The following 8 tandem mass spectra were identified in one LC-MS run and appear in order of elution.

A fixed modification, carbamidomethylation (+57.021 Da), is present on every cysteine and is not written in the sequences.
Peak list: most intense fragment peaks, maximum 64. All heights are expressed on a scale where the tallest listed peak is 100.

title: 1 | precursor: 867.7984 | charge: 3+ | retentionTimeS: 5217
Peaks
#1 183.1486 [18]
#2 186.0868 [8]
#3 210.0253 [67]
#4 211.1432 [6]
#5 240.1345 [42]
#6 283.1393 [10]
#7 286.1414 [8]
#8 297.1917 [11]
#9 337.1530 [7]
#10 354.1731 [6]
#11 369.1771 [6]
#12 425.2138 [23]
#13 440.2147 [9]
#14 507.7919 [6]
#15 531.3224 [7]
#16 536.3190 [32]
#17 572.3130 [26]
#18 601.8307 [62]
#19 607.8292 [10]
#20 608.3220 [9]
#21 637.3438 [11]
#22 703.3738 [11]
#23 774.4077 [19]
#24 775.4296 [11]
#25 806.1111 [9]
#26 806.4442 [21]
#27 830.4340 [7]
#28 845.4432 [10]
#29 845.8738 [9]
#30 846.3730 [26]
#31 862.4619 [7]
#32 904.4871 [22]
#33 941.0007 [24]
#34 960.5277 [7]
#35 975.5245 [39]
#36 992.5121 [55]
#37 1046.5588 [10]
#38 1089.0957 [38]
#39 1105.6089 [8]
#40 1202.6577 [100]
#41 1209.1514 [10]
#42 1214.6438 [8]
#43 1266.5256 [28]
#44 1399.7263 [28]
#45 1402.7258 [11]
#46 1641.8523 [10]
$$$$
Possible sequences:
* NAPAAPAKPAAPAAEAPIFAAGDRVEK	near certain, 99%
Monoisotopic mass: 2600.3711 Da | Error: +0.9 ppm | Source protein: Dihydrolipoyllysine-residue succinyltransferase component of 2-oxoglutarate dehydrogenase complex (sucB, Q9I3D2) | Location: 154-180 | Measured neutral mass: 2600.373 Da
Annotated peaks:
- internal-PI-CO, 183.1486
- b2, 186.0868
- internal-PI, 211.1432
- internal-APA, 240.1345
- b3, 283.1393
- internal-PAK, 297.1917
- b4-NH3, 337.1530
- b4, 354.1731
- internal-PAAE, 369.1771
- b5, 425.2138
- internal-PAAEA, 440.2147
- y4, 531.3224
- internal-PAAPAK, 536.3190
- y11^2+, 601.8307
- y12^2+, 637.3438
- y6, 703.3738
- y7, 774.4077
- y8, 845.4432
- y19^2+, 941.0007
- b11, 960.5277
- y9, 992.5121
- y22^2+, 1089.0957
- y10, 1105.6089
- y11, 1202.6577
- b16, 1399.7263
- y13, 1402.7258
- y16, 1641.8523

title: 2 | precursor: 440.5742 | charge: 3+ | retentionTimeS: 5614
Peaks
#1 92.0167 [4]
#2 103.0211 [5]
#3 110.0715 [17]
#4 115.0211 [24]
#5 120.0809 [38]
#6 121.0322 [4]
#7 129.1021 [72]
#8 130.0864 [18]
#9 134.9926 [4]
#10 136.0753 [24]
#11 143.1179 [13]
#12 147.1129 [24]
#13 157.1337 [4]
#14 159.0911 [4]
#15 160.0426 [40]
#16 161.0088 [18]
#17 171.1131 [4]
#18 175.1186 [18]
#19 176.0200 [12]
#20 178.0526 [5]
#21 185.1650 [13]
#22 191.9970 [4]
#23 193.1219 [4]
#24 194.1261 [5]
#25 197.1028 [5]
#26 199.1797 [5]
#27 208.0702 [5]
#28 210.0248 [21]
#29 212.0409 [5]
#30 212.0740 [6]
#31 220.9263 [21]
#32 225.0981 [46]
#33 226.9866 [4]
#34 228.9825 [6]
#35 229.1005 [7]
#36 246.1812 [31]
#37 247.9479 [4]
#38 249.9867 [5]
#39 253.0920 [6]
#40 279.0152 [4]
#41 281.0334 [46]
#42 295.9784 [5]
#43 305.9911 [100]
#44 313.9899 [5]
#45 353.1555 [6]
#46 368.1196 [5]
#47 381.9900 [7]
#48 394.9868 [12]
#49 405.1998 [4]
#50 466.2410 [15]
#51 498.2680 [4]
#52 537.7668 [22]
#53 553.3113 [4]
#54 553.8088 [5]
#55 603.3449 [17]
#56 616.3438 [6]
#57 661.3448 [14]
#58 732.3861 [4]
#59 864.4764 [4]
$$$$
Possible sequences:
* SHQLIKDHDVK	near certain, 99%
Monoisotopic mass: 1318.6993 Da | Error: +1.1 ppm | Source protein: Glutamine synthetase (glnA, Q9HU65) | Location: 5-15 | Measured neutral mass: 1318.701 Da
Annotated peaks:
- immonium H, 110.0715
- y1-H2O, 129.1021
- y1-NH3, 130.0864
- y1, 147.1129
- a2, 197.1028
- b2, 225.0981
- y2, 246.1812
- b3, 353.1555
- internal-DHD, 368.1196
- b4, 466.2410
- y4, 498.2680
- b9^2+, 537.7668

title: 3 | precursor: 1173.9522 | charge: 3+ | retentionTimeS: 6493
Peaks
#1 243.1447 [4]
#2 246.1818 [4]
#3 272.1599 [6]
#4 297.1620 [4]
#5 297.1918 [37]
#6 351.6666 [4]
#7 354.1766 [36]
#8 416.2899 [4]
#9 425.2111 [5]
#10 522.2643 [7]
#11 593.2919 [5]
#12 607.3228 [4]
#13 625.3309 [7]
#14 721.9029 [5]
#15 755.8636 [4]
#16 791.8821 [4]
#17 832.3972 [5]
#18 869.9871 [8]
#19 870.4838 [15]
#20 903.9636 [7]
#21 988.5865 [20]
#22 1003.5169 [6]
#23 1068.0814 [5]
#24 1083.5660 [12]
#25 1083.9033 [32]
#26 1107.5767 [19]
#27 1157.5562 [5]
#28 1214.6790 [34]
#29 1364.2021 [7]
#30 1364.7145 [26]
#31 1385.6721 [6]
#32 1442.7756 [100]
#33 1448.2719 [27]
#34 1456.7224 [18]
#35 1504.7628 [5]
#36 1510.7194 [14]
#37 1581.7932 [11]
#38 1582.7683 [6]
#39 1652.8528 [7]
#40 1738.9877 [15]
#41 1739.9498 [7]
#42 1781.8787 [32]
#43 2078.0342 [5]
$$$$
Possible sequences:
* TVAPQQPAPQHTEAPVEPAKPMPEPSLFQGLVK	very likely, 90%
Monoisotopic mass: 3518.8232 Da | Error: +3.3 ppm | Source protein: Ribonuclease E (rne, Q9HZM8) | Location: 527-559 | Measured neutral mass: 3518.835 Da
Annotated peaks:
- y2, 246.1818
- b3, 272.1599
- internal-PAK, 297.1918
- internal-PQQ, 354.1766
- y4, 416.2899
- b6-H2O, 607.3228
- b6, 625.3309
- y13^2+, 721.9029
- y16^2+, 869.9871
- y16^2+ isotope, 870.4838
- y9, 988.5865
- y20^2+, 1068.0814
- y30^3+, 1083.5660
- y30^3+ isotope, 1083.9033
- y11, 1214.6790
- y25^2+, 1364.2021
- b13, 1385.6721
- y13, 1442.7756
- y27^2+, 1448.2719
- b14, 1456.7224
- b16, 1652.8528
- y16, 1738.9877
- b17, 1781.8787
- b20, 2078.0342

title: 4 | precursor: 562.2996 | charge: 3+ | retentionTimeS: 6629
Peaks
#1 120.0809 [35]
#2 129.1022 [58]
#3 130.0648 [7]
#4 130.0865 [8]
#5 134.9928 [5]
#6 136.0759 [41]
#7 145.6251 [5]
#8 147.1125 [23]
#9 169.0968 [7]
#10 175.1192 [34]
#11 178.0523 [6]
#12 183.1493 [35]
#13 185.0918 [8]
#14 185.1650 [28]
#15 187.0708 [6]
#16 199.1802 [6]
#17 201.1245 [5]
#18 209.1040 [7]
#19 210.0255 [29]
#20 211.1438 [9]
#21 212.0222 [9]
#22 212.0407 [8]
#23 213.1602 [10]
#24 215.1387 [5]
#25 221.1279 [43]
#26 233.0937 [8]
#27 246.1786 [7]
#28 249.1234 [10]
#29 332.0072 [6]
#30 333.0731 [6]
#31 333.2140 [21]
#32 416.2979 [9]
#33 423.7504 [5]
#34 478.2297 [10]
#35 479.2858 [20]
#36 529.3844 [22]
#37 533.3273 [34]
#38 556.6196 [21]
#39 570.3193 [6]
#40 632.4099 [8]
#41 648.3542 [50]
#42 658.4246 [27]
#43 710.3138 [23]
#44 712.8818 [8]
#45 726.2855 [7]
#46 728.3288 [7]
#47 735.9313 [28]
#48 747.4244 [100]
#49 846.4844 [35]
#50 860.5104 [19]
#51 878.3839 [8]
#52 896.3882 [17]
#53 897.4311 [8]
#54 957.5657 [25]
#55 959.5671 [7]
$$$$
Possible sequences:
* TFQTYSPIVDSLSVK	near certain, 99%
Monoisotopic mass: 1683.8720 Da | Error: +3.0 ppm | Source protein: Large ribosomal subunit protein bL19 (rplS, Q9HXQ2) | Location: 74-88 | Measured neutral mass: 1683.877 Da
Annotated peaks:
- immonium F, 120.0809
- y1-H2O, 129.1022
- y1-NH3, 130.0865
- immonium Y, 136.0759
- y1, 147.1125
- internal-PI-CO, 183.1493
- internal-SP, 185.0918
- internal-IV-CO, 185.1650
- internal-SL, 201.1245
- internal-PI, 211.1438
- internal-IV, 213.1602
- y4-NH3^2+, 215.1387
- a2, 221.1279
- y2, 246.1786
- b2, 249.1234
- y3, 333.2140
- b4, 478.2297
- y9^2+, 479.2858
- y5, 533.3273
- prec-NH3^3+, 556.6196
- y6, 648.3542
- b6-H2O, 710.3138
- b6, 728.3288
- y7, 747.4244
- y8, 860.5104
- y9, 957.5657
Likely interfering peptide: EMAHQELGMELLKR, 3+, precursor 562.29. Ions: y1 175.1192, y3 416.2979, y4 529.3844, y5 658.4246, b6 726.2855, y7 846.4844, b8 896.3882, y8 959.5671

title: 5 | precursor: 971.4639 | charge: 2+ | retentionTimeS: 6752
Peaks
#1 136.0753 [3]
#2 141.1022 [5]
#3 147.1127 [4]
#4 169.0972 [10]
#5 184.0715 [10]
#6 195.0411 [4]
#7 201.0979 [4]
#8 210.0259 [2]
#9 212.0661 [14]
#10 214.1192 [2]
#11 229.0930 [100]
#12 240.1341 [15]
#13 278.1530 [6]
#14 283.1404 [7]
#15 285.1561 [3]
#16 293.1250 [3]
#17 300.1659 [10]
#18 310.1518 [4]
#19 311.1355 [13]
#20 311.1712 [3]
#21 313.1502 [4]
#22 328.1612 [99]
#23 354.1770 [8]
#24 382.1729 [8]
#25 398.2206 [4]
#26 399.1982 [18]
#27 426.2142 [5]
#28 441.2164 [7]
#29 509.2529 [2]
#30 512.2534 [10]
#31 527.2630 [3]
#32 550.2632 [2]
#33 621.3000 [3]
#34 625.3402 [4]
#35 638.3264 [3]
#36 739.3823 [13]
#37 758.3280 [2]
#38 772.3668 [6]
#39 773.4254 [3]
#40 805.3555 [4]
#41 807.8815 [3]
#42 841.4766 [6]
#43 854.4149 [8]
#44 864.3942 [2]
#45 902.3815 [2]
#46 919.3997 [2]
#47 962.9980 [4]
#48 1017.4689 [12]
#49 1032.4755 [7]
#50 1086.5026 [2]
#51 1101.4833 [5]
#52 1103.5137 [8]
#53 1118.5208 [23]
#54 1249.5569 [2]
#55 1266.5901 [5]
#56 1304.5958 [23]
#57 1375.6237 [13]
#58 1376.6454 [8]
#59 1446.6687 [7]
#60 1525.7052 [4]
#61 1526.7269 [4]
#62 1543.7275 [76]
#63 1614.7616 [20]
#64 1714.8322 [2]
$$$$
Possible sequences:
* NNVAPAAWTYDNIAYMK	near certain, 99%
Monoisotopic mass: 1940.9091 Da | Error: +2.1 ppm | Source protein: Leucine--tRNA ligase (leuS, Q9HX33) | Location: 93-109 | Measured neutral mass: 1940.913 Da
Annotated peaks:
- immonium Y, 136.0753
- internal-AP-CO, 141.1022
- y1, 147.1127
- internal-AP, 169.0972
- a2, 201.0979
- b2-NH3, 212.0661
- internal-NV, 214.1192
- b2, 229.0930
- internal-APA, 240.1341
- y2, 278.1530
- internal-NVA, 285.1561
- a3, 300.1659
- b3-H2O, 310.1518
- b3-NH3, 311.1355
- internal-APAA, 311.1712
- b3, 328.1612
- b4-NH3, 382.1729
- b4, 399.1982
- internal-PAAW, 426.2142
- y3, 441.2164
- y4, 512.2534
- internal-PAAWT, 527.2630
- b6-NH3, 550.2632
- b7-NH3, 621.3000
- y5, 625.3402
- b7, 638.3264
- y6, 739.3823
- y13^2+, 772.3668
- y14^2+, 807.8815
- y7, 854.4149
- y8, 1017.4689
- y9-NH3, 1101.4833
- y9, 1118.5208
- y10, 1304.5958
- y11, 1375.6237
- y12, 1446.6687
- y13-H2O, 1525.7052
- y13, 1543.7275
- y14, 1614.7616

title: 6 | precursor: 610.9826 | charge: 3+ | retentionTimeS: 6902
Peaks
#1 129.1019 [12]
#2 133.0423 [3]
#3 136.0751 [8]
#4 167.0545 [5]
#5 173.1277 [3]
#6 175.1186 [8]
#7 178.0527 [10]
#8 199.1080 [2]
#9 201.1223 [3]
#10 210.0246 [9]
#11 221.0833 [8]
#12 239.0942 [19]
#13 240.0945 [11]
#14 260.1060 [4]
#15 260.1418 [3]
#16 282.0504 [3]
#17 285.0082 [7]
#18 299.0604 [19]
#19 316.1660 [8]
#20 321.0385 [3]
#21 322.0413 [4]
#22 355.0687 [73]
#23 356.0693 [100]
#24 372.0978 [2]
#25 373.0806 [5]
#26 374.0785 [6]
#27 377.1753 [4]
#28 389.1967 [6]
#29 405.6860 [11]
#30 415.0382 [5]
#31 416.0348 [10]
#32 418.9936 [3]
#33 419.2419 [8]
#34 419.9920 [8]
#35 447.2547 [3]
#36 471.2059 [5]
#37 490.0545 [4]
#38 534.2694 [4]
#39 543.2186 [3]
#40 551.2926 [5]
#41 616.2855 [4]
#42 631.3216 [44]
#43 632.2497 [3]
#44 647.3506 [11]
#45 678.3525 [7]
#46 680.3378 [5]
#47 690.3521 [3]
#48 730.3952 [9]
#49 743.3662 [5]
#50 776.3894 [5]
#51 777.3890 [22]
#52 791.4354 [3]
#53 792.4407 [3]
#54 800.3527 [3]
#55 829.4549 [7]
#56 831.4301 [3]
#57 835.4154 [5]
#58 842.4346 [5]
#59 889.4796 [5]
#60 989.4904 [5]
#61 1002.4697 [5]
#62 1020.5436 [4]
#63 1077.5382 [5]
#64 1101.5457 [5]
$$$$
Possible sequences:
* MKVPTEGVCVVPDMLR	near certain, 99%
Monoisotopic mass: 1829.9202 Da | Error: +3.2 ppm | Source protein: Glutamate--tRNA ligase (gltX, Q9XCL6) | Location: 156-171 | Measured neutral mass: 1829.926 Da
Annotated peaks:
- immonium C(cam), 133.0423
- y1, 175.1186
- b2, 260.1418
- y5^2+, 316.1660
- y3, 419.2419
- y4, 534.2694
- y5, 631.3216
- y6, 730.3952
- b7, 743.3662
- y14-H2O^2+, 777.3890
- y7, 829.4549
- b8, 842.4346
- y8, 989.4904
- b9, 1002.4697
- b10, 1101.5457

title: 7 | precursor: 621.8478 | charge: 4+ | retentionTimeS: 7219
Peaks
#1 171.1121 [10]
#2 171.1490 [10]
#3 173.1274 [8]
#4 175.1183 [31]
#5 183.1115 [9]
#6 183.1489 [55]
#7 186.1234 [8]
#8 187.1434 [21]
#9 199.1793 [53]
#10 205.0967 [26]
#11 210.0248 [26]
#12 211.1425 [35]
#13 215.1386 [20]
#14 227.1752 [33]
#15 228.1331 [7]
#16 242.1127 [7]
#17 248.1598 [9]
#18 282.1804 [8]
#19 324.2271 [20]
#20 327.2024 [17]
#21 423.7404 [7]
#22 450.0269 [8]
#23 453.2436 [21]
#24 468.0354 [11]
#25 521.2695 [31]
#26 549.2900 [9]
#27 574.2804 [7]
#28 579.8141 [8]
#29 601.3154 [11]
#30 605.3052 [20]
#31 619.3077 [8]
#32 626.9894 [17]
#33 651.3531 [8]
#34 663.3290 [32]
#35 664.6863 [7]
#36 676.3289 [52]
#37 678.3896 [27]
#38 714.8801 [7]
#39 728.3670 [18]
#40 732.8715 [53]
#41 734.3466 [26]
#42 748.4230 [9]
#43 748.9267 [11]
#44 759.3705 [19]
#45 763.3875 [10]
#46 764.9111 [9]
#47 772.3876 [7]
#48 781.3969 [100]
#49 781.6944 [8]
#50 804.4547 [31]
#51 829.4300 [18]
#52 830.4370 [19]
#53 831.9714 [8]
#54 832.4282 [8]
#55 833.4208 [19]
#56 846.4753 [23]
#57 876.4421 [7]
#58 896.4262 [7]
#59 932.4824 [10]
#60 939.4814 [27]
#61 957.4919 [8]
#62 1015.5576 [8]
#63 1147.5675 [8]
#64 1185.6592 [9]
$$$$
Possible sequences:
* VAPLLLFAECGKPLEPAPKPSLH	very likely, 90%
Monoisotopic mass: 2483.3610 Da | Error: +0.4 ppm | Source protein: UPF0149 protein PA5225 (PA5225, Q9HTW5) | Location: 162-184 | Measured neutral mass: 2483.362 Da
Annotated peaks:
- b2, 171.1121
- y8^2+, 423.7404
- y4, 453.2436
- y6, 678.3896
- y15^2+, 830.4370
- y8, 846.4753
- y17^2+, 939.4814
- y11, 1185.6592

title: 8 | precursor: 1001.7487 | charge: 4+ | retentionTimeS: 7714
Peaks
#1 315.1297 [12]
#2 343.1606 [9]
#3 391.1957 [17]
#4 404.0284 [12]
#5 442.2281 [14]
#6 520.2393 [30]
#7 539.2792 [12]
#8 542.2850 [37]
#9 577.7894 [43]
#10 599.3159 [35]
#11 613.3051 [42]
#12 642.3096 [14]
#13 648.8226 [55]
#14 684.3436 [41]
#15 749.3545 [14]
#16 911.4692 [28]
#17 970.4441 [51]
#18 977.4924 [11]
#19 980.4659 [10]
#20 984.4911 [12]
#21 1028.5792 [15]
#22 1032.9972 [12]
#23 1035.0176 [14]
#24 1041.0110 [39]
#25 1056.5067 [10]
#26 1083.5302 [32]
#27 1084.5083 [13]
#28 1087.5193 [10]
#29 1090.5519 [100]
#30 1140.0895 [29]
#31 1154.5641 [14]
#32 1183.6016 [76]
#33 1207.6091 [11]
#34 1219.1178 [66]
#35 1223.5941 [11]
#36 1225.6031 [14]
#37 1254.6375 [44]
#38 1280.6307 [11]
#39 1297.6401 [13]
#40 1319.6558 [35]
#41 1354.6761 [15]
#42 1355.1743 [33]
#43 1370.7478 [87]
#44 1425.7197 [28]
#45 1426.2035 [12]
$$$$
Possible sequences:
* VVNEAEEQALAAAAEAASVVQMDETLERPDTLIGATYK	very likely, 90%
Monoisotopic mass: 4002.9732 Da | Error: -1.9 ppm | Source protein: ribonucleoside-diphosphate reductase (nrdJb, Q9HT77) | Location: 15-52 | Measured neutral mass: 4002.966 Da
Annotated peaks:
- internal-NEA, 315.1297
- internal-VNE, 343.1606
- b4, 442.2281
- y5, 539.2792
- b6, 642.3096
- y16^2+, 911.4692
- b9, 970.4441
- y18^2+, 1041.0110
- b10, 1083.5302
- y19^2+, 1090.5519
- y20^2+, 1140.0895
- b11, 1154.5641
- y21^2+, 1183.6016
- b12-H2O, 1207.6091
- y22^2+, 1219.1178
- b12, 1225.6031
- y23^2+, 1254.6375
- y25^2+, 1354.6761
- y25^2+ isotope, 1355.1743
- y27^2+, 1425.7197

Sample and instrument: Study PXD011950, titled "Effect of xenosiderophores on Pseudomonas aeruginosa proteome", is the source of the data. organism=Pseudomonas aeruginosa PAO1. The study asks how Pseudomonas aeruginosa changes its proteome when it senses siderophores made by other microbes (xenosiderophores). PAO1 was grown under iron starvation with or without different xenosiderophores, and cell lysates were analysed by shotgun proteomics in biological triplicates. Cells lysed by sonication; protein precipitated with ammonium acetate in methanol, reduced, alkylated and digested with trypsin; nanoLC-MS/MS on an EASY-nLC 1000 with a Q Exactive Plus, label-free shotgun proteomics. Sample details: strain: PAO1; material: cell lysate; medium: iron-starvation medium. Protease: trypsin.